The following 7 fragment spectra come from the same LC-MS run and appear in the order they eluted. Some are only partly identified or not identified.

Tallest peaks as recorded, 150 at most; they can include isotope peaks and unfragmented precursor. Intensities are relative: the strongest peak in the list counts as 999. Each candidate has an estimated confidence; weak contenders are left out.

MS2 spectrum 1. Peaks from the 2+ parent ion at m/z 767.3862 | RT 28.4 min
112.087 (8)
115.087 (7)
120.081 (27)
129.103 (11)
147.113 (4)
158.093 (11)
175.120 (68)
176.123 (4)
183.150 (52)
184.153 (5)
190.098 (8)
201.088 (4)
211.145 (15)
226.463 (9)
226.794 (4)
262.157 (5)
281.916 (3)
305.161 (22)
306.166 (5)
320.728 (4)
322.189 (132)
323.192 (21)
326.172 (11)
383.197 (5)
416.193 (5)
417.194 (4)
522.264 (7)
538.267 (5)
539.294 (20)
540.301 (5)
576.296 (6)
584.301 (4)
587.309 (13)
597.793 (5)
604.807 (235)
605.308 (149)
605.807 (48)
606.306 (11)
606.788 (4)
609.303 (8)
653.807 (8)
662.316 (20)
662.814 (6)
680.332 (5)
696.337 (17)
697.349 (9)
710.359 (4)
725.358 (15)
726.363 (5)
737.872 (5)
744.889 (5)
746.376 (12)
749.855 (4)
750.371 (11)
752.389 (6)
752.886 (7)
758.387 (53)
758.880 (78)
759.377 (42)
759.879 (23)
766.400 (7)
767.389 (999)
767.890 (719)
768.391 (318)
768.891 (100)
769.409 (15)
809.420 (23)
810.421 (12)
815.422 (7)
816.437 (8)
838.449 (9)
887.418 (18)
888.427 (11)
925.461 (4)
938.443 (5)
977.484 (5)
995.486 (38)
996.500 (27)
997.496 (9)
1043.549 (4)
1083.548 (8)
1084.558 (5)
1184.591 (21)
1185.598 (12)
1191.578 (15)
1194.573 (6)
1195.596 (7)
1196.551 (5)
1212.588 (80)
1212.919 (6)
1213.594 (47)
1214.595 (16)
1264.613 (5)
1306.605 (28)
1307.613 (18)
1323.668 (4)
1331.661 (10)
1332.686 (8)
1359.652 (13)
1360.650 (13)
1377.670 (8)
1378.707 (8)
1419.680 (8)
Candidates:
1. PIDGRGEISASEFR, probability 0.99
PTMs: none
Error: -0.3 ppm
Intensity explained: 92%
Bonds covered: 11 of 13
Neutral mass: 1532.758 Da
Annotated peaks: [(175.120, "y1"), (322.189, "y2"), (538.267, "y4"), (609.303, "y5"), (696.337, "y6"), (809.420, "y7"), (995.486, "y9"), (576.296, "y10++"), (604.807, "y11++"), (662.316, "y12++"), (211.145, "b2"), (326.172, "b3"), (383.197, "b4"), (539.294, "b5"), (725.358, "b7"), (838.449, "b8"), (1083.548, "b11"), (1212.588, "b12"), (606.788, "b12++"), (1359.652, "b13"), (680.332, "b13++"), (158.093, "y1-NH3"), (305.161, "y2-NH3"), (977.484, "y9-H2O"), (1191.578, "y11-NH3"), (1306.605, "y12-NH3"), (653.807, "y12-NH3++"), (1419.680, "y13-NH3"), (710.359, "y13-NH3++"), (522.264, "b5-NH3"), (1194.573, "b12-H2O"), (597.793, "b12-H2O++"), (183.150, "a2"), (1184.591, "a12"), (1331.661, "a13"), (758.387, "prec-H2O++"), (758.880, "prec-NH3++"), (767.389, "prec++"), (112.087, "immonium R-NH3"), (120.081, "immonium F"), (176.123, "y1 isotope"), (184.153, "a2 isotope"), (306.166, "y2-NH3 isotope"), (323.192, "y2 isotope"), (540.301, "b5 isotope"), (605.308, "y11++ isotope"), (605.807, "y11++ 2nd isotope"), (606.306, "y11++ 3rd isotope"), (662.814, "y12++ isotope"), (726.363, "b7 isotope"), (759.377, "prec-NH3++ isotope"), (759.879, "prec-NH3++ 2nd isotope"), (767.890, "prec++ isotope"), (768.391, "prec++ 2nd isotope"), (768.891, "prec++ 3rd isotope"), (810.421, "y7 isotope"), (1084.558, "b11 isotope"), (1185.598, "a12 isotope"), (1213.594, "b12 isotope"), (1214.595, "b12 2nd isotope"), (1307.613, "y12-NH3 isotope"), (1360.650, "b13 isotope")]

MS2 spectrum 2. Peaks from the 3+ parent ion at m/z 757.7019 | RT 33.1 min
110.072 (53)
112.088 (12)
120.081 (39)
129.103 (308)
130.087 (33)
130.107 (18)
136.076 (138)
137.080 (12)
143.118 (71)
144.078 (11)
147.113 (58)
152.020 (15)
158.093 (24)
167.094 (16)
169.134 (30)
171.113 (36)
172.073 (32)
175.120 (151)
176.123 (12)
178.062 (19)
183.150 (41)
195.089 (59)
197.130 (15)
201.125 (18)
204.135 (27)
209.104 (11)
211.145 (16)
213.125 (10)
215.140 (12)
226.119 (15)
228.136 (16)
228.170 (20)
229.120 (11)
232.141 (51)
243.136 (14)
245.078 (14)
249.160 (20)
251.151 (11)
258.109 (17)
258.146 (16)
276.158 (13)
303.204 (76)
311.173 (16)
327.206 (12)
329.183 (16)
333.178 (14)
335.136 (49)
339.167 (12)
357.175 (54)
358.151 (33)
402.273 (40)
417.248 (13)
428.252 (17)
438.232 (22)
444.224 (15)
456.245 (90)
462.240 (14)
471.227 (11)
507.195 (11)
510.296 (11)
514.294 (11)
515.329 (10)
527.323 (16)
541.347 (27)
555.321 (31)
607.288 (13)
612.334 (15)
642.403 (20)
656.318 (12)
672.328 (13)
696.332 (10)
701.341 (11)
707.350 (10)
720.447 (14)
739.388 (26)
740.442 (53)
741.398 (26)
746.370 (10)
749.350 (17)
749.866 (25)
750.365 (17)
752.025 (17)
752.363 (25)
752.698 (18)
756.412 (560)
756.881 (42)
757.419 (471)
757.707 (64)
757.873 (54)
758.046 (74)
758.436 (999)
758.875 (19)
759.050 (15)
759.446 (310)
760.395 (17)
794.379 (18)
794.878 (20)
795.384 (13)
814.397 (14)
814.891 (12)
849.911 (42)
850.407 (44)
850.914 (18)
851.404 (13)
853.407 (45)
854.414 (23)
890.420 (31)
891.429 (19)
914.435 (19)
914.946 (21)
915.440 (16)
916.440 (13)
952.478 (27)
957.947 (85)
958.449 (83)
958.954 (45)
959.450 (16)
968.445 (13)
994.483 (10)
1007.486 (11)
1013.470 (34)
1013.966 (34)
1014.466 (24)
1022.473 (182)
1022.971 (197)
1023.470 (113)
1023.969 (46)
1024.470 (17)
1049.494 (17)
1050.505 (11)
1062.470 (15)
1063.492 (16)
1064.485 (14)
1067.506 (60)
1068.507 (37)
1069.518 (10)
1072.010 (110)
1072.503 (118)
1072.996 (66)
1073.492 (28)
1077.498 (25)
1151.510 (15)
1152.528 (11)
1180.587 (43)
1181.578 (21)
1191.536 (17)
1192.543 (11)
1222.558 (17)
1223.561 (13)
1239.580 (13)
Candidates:
1. KVESEAEQFRVN(deam)GYSEIER, probability 0.99
PTMs: deamidation on N12
Error: +1.0 ppm
Intensity explained: 32%
Bonds covered: 12 of 18
Neutral mass: 2270.084 Da
Annotated peaks: [(175.120, "y1"), (417.248, "y3"), (853.407, "y7"), (968.445, "y8"), (1067.506, "y9"), (749.866, "y12++"), (814.397, "y13++"), (849.911, "y14++"), (914.435, "y15++"), (957.947, "y16++"), (1022.473, "y17++"), (1072.010, "y18++"), (228.170, "b2"), (158.093, "y1-NH3"), (1049.494, "y9-H2O"), (1013.470, "y17-H2O++"), (1063.492, "y18-NH3++"), (211.145, "b2-NH3"), (701.341, "b12-NH3++"), (752.025, "prec-NH3+++"), (757.707, "prec+++"), (112.088, "immonium R-NH3"), (120.081, "immonium F"), (136.076, "immonium Y"), (137.080, "immonium Y isotope"), (176.123, "y1 isotope"), (750.365, "y12++ isotope"), (752.363, "prec-NH3+++ isotope"), (752.698, "prec-NH3+++ 2nd isotope"), (758.046, "prec+++ isotope"), (814.891, "y13++ isotope"), (850.407, "y14++ isotope"), (850.914, "y14++ 2nd isotope"), (854.414, "y7 isotope"), (958.449, "y16++ isotope"), (958.954, "y16++ 2nd isotope"), (959.450, "y16++ 3rd isotope"), (1013.966, "y17-H2O++ isotope"), (1014.466, "y17-H2O++ 2nd isotope"), (1022.971, "y17++ isotope"), (1023.470, "y17++ 2nd isotope"), (1023.969, "y17++ 3rd isotope"), (1050.505, "y9-H2O isotope"), (1068.507, "y9 isotope"), (1069.518, "y9 2nd isotope"), (1072.503, "y18++ isotope"), (1072.996, "y18++ 2nd isotope"), (1073.492, "y18++ 3rd isotope")]

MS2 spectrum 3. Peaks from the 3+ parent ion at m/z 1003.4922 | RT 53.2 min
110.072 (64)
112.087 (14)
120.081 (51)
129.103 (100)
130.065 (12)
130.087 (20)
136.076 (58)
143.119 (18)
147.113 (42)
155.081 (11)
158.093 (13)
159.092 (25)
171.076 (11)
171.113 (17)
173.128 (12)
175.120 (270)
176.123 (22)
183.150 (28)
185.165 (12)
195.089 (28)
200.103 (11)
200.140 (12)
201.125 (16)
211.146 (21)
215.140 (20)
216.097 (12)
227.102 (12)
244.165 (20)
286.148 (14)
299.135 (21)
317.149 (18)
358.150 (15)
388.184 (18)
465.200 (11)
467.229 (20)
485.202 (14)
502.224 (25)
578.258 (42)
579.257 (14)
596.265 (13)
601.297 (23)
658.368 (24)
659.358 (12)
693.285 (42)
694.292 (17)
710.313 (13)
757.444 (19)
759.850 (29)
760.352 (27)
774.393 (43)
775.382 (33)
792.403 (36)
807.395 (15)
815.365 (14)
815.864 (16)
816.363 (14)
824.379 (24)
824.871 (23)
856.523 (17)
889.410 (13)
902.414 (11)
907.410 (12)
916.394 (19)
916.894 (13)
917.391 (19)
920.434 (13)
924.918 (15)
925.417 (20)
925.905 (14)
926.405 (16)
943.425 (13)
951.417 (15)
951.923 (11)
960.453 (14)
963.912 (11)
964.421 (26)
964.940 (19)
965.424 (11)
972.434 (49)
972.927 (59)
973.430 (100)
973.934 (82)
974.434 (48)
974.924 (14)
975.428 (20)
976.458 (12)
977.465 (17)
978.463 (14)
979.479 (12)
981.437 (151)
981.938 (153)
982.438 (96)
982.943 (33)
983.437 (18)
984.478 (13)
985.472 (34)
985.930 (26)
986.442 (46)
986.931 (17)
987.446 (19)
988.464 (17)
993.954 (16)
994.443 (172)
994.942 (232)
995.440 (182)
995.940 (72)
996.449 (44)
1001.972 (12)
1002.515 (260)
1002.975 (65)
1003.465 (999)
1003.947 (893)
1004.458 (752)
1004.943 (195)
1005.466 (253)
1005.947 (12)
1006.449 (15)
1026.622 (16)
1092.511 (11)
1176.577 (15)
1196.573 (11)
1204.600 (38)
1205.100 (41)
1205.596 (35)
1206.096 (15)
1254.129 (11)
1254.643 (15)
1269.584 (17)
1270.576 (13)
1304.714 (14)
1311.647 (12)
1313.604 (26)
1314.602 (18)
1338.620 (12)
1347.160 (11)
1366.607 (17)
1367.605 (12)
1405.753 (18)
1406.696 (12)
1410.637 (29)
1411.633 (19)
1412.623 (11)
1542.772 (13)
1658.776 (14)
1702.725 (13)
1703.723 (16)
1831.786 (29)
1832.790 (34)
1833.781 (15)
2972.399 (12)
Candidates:
1. SQTANVGGSSYTVVDHTYDAVVVGAGGAGLR, probability 0.90
PTMs: none
Error: -2.9 ppm
Intensity explained: 11%
Bonds covered: 13 of 30
Neutral mass: 3007.455 Da
Annotated peaks: [(175.120, "y1"), (658.368, "y8"), (757.444, "y9"), (1026.622, "y12"), (1304.714, "y14"), (1405.753, "y15"), (1542.772, "y16"), (1204.600, "y25++"), (1254.129, "y26++"), (216.097, "b2"), (317.149, "b3"), (388.184, "b4"), (502.224, "b5"), (601.297, "b6"), (889.410, "b10"), (158.093, "y1-NH3"), (299.135, "b3-H2O"), (485.202, "b5-NH3"), (925.417, "b18-H2O++"), (925.905, "b18-NH3++"), (110.072, "immonium H"), (112.087, "immonium R-NH3"), (136.076, "immonium Y"), (176.123, "y1 isotope"), (926.405, "b18-NH3++ isotope"), (1205.100, "y25++ isotope"), (1205.596, "y25++ 2nd isotope"), (1206.096, "y25++ 3rd isotope")]

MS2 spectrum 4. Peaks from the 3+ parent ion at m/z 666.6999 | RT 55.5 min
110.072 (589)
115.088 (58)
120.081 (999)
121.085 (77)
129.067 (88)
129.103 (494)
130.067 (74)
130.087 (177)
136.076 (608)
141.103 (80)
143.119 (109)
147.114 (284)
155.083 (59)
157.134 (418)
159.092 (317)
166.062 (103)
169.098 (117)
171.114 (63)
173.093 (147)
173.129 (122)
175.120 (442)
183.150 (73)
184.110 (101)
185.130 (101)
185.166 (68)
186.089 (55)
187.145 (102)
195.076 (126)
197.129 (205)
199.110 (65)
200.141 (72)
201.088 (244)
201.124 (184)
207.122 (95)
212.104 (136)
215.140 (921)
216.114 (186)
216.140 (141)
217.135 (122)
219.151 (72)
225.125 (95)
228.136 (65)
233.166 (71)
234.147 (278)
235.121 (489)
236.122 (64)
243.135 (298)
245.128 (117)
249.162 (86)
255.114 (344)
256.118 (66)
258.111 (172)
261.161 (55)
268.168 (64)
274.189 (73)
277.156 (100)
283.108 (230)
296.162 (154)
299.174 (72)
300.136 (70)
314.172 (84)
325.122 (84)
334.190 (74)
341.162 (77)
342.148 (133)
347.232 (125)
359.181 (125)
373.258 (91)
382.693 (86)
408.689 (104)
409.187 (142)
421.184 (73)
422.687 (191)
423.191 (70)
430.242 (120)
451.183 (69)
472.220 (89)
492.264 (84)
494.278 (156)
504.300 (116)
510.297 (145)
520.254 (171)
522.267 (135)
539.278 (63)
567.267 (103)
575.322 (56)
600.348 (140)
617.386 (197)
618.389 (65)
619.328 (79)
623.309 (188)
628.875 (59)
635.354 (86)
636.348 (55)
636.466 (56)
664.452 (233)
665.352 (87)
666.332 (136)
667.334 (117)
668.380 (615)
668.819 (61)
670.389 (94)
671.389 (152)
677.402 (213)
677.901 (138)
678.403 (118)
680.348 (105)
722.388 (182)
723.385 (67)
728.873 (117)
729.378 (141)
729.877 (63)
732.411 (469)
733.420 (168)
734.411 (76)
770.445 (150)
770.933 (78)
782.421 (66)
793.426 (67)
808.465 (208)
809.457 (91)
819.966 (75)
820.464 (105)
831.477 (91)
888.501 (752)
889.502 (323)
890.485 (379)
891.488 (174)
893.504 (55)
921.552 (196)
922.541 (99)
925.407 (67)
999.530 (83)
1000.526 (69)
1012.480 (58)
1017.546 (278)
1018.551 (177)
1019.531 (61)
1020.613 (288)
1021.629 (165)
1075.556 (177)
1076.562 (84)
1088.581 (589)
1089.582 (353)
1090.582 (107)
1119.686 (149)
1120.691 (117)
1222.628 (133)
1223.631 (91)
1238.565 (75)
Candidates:
1. NPFVGEPHVVLGQIYLSK isolated at M+1, probability 0.95
PTMs: none
Intensity explained: 28%
Bonds covered: 13 of 17
Neutral mass: 1997.078 Da (M+1 peak)
Annotated peaks: [(147.114, "y1"), (234.147, "y2"), (347.232, "y3"), (510.297, "y4"), (808.465, "y7"), (921.552, "y8"), (1020.613, "y9"), (1119.686, "y10"), (628.875, "y11++"), (677.402, "y12++"), (770.445, "y14++"), (819.966, "y15++"), (893.504, "y16++"), (212.104, "b2"), (359.181, "b3"), (129.103, "y1-H2O"), (130.087, "y1-NH3"), (216.140, "y2-H2O"), (734.411, "y6-NH3"), (195.076, "b2-NH3"), (341.162, "b3-H2O"), (342.148, "b3-NH3"), (184.110, "a2"), (299.174, "internal-LGQ"), (334.190, "internal-PHV"), (421.184, "internal-GEPH"), (110.072, "immonium H"), (120.081, "immonium F"), (136.076, "immonium Y"), (121.085, "immonium F isotope"), (677.901, "y12++ isotope"), (678.403, "y12++ 2nd isotope"), (820.464, "y15++ isotope"), (1120.691, "y10 isotope")]

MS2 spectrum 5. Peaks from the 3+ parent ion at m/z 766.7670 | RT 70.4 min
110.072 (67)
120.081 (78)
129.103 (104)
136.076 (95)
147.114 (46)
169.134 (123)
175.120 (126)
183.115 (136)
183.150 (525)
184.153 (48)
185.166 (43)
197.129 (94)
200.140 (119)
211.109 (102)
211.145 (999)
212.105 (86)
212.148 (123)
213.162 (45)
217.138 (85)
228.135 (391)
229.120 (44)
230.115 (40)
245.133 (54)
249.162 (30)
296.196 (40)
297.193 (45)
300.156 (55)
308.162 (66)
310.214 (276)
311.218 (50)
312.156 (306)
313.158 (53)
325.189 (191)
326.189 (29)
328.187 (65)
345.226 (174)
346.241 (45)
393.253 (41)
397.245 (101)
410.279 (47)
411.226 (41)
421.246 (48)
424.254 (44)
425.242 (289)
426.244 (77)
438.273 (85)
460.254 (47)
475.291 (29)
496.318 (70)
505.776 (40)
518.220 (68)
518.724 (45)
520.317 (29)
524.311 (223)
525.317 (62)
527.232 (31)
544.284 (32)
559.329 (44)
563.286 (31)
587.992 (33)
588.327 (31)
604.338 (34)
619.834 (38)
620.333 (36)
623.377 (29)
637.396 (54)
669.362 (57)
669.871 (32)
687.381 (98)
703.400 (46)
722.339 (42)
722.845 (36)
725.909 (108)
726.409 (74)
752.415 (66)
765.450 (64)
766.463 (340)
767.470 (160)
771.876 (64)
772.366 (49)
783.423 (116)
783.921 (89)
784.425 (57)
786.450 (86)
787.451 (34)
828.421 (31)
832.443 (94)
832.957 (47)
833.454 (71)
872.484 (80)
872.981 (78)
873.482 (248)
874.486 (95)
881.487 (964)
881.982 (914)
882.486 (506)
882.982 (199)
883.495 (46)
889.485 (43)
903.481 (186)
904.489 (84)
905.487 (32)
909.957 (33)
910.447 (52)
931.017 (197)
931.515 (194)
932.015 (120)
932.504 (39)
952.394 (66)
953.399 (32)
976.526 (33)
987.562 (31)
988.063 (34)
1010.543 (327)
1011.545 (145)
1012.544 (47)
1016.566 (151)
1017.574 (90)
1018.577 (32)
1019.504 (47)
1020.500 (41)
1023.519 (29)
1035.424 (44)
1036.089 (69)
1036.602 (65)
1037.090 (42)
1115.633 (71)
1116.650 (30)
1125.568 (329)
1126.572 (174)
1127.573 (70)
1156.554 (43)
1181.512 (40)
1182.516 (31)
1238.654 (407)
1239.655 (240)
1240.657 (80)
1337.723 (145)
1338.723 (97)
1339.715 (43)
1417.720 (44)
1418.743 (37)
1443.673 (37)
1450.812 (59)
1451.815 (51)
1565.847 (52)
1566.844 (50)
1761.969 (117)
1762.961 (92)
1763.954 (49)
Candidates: no reliable match
Neutral mass: 2297.279 Da

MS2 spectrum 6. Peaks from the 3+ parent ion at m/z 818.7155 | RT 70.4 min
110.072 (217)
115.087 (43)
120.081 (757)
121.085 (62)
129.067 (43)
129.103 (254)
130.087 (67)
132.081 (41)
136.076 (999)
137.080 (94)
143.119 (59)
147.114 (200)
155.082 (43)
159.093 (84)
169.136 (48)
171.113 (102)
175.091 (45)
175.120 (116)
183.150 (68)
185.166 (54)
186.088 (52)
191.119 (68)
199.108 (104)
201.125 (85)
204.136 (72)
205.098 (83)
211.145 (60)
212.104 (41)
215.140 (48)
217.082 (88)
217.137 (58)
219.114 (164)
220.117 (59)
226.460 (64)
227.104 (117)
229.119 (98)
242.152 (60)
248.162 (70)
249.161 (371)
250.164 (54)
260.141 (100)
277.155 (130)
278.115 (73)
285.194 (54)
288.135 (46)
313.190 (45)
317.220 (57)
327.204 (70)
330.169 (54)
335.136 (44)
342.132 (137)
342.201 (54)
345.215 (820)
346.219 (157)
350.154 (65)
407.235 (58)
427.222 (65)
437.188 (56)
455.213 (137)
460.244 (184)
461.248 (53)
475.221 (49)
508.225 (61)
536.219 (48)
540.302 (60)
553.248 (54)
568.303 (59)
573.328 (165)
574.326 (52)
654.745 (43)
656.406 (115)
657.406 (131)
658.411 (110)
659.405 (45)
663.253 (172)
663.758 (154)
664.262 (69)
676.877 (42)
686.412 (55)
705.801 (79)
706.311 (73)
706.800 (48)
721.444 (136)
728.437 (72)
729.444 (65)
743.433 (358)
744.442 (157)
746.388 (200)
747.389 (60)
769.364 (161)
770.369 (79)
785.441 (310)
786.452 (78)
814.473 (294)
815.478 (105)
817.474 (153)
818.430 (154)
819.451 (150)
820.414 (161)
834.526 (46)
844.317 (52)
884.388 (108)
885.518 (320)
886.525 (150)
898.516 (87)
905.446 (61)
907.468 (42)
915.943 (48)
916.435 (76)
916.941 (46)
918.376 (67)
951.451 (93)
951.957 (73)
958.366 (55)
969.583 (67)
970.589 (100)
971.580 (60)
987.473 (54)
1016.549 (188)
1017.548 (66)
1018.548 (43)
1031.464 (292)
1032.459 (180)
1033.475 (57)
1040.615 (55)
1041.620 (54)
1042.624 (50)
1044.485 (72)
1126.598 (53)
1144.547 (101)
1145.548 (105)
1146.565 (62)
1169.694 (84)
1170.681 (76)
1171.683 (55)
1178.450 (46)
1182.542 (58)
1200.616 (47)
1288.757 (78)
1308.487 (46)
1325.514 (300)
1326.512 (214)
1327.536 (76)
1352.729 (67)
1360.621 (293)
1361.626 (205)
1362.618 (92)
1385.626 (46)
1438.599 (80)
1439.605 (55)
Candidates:
1. FGYNAATGNYEDLMAAGIIDPTK with a sodium ion in place of a proton (+21.982 Da); the site is not settled, probability 0.90
Neutral mass: 2453.125 Da
Annotated peaks: [(147.114, "y1"), (248.162, "y2"), (345.215, "y3"), (460.244, "y4"), (573.328, "y5"), (686.412, "y6"), (743.433, "y7"), (814.473, "y8"), (885.518, "y9"), (1016.549, "y10"), (915.943, "y17++"), (951.451, "y18++"), (205.098, "b2"), (553.248, "b5"), (1325.514, "b12"), (1438.599, "b13"), (129.103, "y1-H2O"), (130.087, "y1-NH3"), (327.204, "y3-H2O"), (350.154, "b3-H2O"), (536.219, "b5-NH3"), (1308.487, "b12-NH3"), (129.067, "internal-AG"), (143.119, "internal-GI-CO"), (171.113, "internal-GI"), (186.088, "internal-NA"), (199.108, "internal-PT"), (201.125, "internal-DL-CO"), (229.119, "internal-DL"), (242.152, "internal-AGI"), (278.115, "internal-YN"), (313.190, "internal-AAGI"), (335.136, "internal-GYN"), (427.222, "internal-IDPT"), (120.081, "immonium F"), (136.076, "immonium Y"), (121.085, "immonium F isotope"), (137.080, "immonium Y isotope"), (346.219, "y3 isotope"), (461.248, "y4 isotope"), (574.326, "y5 isotope"), (744.442, "y7 isotope"), (815.478, "y8 isotope"), (886.525, "y9 isotope"), (951.957, "y18++ isotope"), (1017.548, "y10 isotope"), (1018.548, "y10 2nd isotope"), (1326.512, "b12 isotope"), (1439.605, "b13 isotope")]

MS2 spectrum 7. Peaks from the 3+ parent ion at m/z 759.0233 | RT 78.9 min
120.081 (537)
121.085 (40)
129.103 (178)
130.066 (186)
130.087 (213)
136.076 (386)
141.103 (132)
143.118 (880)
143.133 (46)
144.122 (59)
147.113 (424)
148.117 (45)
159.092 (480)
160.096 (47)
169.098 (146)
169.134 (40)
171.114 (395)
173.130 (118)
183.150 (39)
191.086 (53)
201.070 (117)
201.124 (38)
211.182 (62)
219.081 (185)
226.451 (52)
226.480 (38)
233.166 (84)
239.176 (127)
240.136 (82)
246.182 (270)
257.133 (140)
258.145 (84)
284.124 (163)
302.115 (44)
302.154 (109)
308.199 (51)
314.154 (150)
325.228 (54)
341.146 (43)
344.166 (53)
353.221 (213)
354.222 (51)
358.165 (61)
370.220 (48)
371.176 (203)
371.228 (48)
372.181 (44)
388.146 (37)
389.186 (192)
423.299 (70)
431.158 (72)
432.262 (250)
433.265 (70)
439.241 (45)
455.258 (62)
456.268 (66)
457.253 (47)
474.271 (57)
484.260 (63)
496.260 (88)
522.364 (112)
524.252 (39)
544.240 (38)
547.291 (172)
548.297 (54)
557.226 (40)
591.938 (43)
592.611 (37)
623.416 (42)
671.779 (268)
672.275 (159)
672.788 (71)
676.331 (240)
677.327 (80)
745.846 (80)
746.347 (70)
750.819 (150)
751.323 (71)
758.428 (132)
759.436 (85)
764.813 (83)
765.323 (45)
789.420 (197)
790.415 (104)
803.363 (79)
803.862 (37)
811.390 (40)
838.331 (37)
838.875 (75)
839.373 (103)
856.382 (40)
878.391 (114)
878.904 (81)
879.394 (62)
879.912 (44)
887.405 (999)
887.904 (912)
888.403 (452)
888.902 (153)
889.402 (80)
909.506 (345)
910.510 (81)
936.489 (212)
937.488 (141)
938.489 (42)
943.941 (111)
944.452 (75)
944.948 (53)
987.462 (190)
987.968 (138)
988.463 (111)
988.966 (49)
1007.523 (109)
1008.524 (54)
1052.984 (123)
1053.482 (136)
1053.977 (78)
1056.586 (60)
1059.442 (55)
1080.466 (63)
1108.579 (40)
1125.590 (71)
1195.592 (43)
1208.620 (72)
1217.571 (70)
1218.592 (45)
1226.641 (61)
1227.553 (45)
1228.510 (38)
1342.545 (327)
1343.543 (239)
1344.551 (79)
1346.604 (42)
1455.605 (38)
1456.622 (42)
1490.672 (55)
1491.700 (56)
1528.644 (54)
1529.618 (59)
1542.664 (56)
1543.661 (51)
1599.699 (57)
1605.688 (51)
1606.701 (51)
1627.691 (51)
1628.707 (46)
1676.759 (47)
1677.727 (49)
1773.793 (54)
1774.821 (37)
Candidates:
1. GLMSLPADGSESTAFIEDWVK and a sodium ion in place of a proton (+21.982 Da), position not fixed by the fragments, probability 0.90
Neutral mass: 2274.048 Da
Annotated peaks: [(147.113, "y1"), (246.182, "y2"), (432.262, "y3"), (547.291, "y4"), (676.331, "y5"), (789.420, "y6"), (936.489, "y7"), (1007.523, "y8"), (1108.579, "y9"), (1195.592, "y10"), (1490.672, "y13"), (745.846, "y13++"), (1605.688, "y14"), (803.363, "y14++"), (1676.759, "y15"), (838.875, "y15++"), (1773.793, "y16"), (887.405, "y16++"), (943.941, "y17++"), (987.462, "y18++"), (1052.984, "y19++"), (171.114, "b2"), (302.154, "b3"), (389.186, "b4"), (1080.466, "b11"), (129.103, "y1-H2O"), (130.087, "y1-NH3"), (878.391, "y16-H2O++"), (371.176, "b4-H2O"), (484.260, "b5-H2O"), (143.118, "a2"), (141.103, "internal-PA-CO"), (169.098, "internal-PA"), (173.130, "internal-SL-CO"), (191.086, "internal-MS-CO"), (201.070, "internal-MS-H2O"), (201.124, "internal-SL"), (219.081, "internal-MS"), (284.124, "internal-PAD"), (302.115, "internal-DW"), (341.146, "internal-PADG"), (431.158, "internal-EDW"), (544.240, "internal-IEDW"), (120.081, "immonium F"), (159.092, "immonium W"), (121.085, "immonium F isotope"), (144.122, "a2 isotope"), (148.117, "y1 isotope"), (160.096, "immonium W isotope"), (372.181, "b4-H2O isotope"), (433.265, "y3 isotope"), (548.297, "y4 isotope"), (746.347, "y13++ isotope"), (803.862, "y14++ isotope"), (839.373, "y15++ isotope"), (887.904, "y16++ isotope"), (888.403, "y16++ 2nd isotope"), (888.902, "y16++ 3rd isotope"), (937.488, "y7 isotope"), (938.489, "y7 2nd isotope"), (987.968, "y18++ isotope"), (988.463, "y18++ 2nd isotope"), (988.966, "y18++ 3rd isotope"), (1008.524, "y8 isotope"), (1053.482, "y19++ isotope"), (1053.977, "y19++ 2nd isotope"), (1606.701, "y14 isotope")]

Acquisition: Digestion enzyme: trypsin. How were the ions fragmented? By HCD.